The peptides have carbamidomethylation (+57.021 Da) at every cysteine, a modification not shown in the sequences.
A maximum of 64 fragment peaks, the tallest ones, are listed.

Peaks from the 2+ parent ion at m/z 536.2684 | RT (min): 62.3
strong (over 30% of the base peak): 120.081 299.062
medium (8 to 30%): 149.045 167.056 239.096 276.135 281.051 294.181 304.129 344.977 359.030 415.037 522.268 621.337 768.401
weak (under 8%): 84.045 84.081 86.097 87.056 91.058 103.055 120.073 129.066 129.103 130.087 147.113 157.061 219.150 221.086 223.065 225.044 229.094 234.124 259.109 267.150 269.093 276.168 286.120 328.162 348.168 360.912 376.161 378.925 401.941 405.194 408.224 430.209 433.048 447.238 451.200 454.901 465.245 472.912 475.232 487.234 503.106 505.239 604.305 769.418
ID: (+27.99)-QFFVGGNFK
Est. probability: 90%
Mods: formylation on the N-terminus; Monoisotopic mass: 1070.5185 Da; Precursor error: +3.5 ppm; Share of listed intensity explained: 45%; Bond coverage: 8 of 8; Protein: Triosephosphate isomerase (SMACR_02004, A0A8S8ZJU5); Position in protein: 4-12; Taxon: Sordaria macrospora; Precursor neutral mass: 1070.522 Da; Residues whose order the peaks leave open: none
Explained peaks: imm(Q-NH3) (84.045) | imm(K-NH3) (84.081) | imm(N) (87.056) | imm(F) (120.081) | a1 (129.066) | y1-H2O (129.103) | y1-NH3 (130.087) | y1 (147.113) | b1 (157.061) | internal GGN (229.094) | a2 (276.135) | b2-H2O (286.120) | y2 (294.181) | b2 (304.129) | internal VGGN (328.162) | internal GGNF (376.161) | y3 (408.224) | y4-H2O (447.238) | b3 (451.200) | y4 (465.245) | y5-NH3 (505.239) | y5 (522.268) | y6-NH3 (604.305) | y6 (621.337) | y7 (768.401)

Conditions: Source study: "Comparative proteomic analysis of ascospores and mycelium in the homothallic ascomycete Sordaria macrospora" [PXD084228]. organism=Sordaria macrospora. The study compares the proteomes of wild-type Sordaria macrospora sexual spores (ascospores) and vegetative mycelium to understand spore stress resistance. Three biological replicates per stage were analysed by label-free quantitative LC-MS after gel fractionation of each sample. Conditions of this sample: genotype: wild type; medium: SWG medium. The peptides come from proteins digested with trypsin. Instrument used: Q Exactive HF. Fragmentation used: HCD.